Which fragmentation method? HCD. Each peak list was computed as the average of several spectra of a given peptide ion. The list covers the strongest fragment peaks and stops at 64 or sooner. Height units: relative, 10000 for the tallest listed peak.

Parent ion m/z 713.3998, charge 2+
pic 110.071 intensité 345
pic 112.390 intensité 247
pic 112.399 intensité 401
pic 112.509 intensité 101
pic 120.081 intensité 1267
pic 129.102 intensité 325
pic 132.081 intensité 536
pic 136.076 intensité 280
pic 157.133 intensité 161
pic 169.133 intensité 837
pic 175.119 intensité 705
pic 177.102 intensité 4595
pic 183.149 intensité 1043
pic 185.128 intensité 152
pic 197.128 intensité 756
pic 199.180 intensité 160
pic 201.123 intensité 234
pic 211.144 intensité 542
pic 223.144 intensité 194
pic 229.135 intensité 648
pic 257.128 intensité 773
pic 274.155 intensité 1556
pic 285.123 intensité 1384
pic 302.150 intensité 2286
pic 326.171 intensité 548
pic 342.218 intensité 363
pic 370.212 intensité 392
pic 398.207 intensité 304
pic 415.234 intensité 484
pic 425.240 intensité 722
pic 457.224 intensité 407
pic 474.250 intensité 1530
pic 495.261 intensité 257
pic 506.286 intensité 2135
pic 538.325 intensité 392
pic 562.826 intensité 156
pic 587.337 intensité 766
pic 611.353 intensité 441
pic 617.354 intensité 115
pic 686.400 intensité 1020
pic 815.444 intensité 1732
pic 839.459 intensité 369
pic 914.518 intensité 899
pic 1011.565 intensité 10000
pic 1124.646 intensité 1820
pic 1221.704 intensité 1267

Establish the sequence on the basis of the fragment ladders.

Precursor m/z 713.3998, charge 2+, neutral mass 1424.785 Da.

From the C-terminus, the y series, with water plus one proton (19.018) as its origin:
y1 175.119: +156.101 = R
y ion 474.250: +299.131 = a stretch that the mass alone does not identify
y ion 587.337: +113.087 = L/I
y ion 686.400: +99.063 = V
y ion 815.444: +129.044 = E
y ion 914.518: +99.074 = V
y ion 1011.565: +97.047 = P
y ion 1124.646: +113.081 = L/I
y ion 1221.704: +97.058 = P
Delta (MH+ - last y): 204.09 = a gap consistent with F + G

b ladder, starting at 1.007 for a proton, read from the N-terminus:
b ion 302.150: +301.143 = a stretch that the mass alone does not identify
b ion 415.234: +113.084 = L/I
b ion 611.353: +196.119 = a gap consistent with P + V
b ion 839.459: +228.106 = a gap consistent with D + L/I, or E + V, or M + P

Sequence with mass gaps: [204.09 Da]PLPVEVL[299.131 Da]R. Mass does not tell L from I, so L stands for either.

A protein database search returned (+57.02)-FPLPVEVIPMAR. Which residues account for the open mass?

Gap 204.09 -> (+57.02)-F (204.090)
Gap 299.131 -> PMA (299.130)
The peptide's calculated mass is 1424.785 Da.

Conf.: firm
Fragment annotation: 120.081 (immonium F) | 169.133 (internal PV-CO) | 175.119 (y1) | 177.102 (a1) | 183.149 (internal PL-CO) | 197.128 (internal PV) | 211.144 (internal PL) | 274.155 (a2) | 302.150 (b2) | 326.171 (internal PVE) | 415.234 (b3) | 425.240 (internal PVEV) | 457.224 (y4-NH3) | 474.250 (y4) | 506.286 (y9^2) | 538.325 (internal PVEVI) | 562.826 (y10^2) | 587.337 (y5) | 611.353 (b5) | 686.400 (y6) | 815.444 (y7) | 839.459 (b7) | 914.518 (y8) | 1011.565 (y9) | 1124.646 (y10) | 1221.704 (y11)